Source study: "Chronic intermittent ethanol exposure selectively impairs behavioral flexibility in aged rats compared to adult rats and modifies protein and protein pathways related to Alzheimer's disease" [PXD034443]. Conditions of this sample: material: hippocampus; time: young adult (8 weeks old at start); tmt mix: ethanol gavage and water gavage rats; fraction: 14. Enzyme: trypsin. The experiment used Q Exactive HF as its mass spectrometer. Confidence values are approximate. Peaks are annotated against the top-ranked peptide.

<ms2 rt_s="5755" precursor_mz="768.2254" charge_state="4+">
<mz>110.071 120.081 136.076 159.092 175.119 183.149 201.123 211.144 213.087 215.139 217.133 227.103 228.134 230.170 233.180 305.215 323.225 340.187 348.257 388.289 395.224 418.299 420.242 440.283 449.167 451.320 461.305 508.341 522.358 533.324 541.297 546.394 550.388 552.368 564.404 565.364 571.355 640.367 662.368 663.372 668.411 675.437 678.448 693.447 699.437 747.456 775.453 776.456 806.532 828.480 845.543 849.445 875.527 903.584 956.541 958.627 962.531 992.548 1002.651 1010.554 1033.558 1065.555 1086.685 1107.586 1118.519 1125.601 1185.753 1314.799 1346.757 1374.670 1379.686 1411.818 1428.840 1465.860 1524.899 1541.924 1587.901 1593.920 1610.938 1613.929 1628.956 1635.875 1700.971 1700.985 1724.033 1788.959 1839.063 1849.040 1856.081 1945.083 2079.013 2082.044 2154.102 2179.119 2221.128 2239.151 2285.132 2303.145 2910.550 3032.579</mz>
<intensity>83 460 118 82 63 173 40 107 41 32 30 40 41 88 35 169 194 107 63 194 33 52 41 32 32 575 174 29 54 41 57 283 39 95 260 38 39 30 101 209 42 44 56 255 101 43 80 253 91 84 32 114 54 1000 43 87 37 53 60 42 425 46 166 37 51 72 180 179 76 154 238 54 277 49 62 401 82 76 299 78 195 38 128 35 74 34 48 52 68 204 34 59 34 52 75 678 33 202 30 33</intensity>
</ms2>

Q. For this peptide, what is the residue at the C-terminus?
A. Lysine, symbol K.

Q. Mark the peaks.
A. 903.58 -> y5, 451.32 -> y1, 1541.92 -> b11, 1610.94 -> b12-H2O, 546.39 -> b2, 1428.84 -> b10, 564.40 -> y2, 693.45 -> y3, 1628.96 -> b12, 1185.75 -> b8, 1314.80 -> b9, 305.22 -> cleaved tag, 1086.69 -> b7, 340.19 -> int PLE, 806.53 -> y4, 958.63 -> b6, 1724.03 -> b13-H2O, 1856.08 -> b15, 1524.90 -> b11-NH3, 1002.65 -> y6, 541.30 -> int PTTLQ, 1411.82 -> b10-NH3, 1839.06 -> b15-NH3, 675.44 -> y3-H2O, 228.13 -> int IGG, 845.54 -> b5, 640.37 -> int PTTLQV

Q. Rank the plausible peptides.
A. IK[+304.2071]PTTLQVENISIGGVLVPLELK[+304.2071] [firm]

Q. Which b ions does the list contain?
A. b2, b5, b6, b7, b8, b9, b10, b11, b12 and b15.

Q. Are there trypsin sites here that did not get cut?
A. None.